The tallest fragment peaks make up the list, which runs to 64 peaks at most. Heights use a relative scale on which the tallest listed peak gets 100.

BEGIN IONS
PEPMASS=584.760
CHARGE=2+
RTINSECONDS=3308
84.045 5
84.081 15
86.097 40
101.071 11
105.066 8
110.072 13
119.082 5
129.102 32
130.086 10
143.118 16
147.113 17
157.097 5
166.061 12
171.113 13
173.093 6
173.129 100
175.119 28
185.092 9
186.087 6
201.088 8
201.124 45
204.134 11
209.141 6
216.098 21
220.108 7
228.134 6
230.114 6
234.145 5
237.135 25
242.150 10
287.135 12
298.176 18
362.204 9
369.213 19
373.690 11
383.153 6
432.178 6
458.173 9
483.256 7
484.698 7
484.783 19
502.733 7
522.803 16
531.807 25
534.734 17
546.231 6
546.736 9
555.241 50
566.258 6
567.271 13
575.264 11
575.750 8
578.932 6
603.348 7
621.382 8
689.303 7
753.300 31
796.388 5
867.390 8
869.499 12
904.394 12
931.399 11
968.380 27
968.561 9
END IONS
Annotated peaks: a2 173.13; b2 201.12; L/I immonium 86.10; y6 753.30; y1 175.12; y8 968.38; y8-64 904.39; Q immonium 101.07; precursor-18^2+ 575.75; y6-64 689.30; y8^2+ 484.70; y7-18^2+ 432.18; E-18 immonium 84.05
Putative peptide: SISQGEM[Oxidation]MNR
Probability correct: 50%
Other candidates: SISQGEMM[Oxidation]NR - 40%

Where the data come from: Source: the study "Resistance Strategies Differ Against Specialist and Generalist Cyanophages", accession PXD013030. Sample details: organism: Synechococcus; treatment: cyanophage infection. Proteolysis was carried out with trypsin. Mass spectrometer Q Exactive, fragmentation HCD.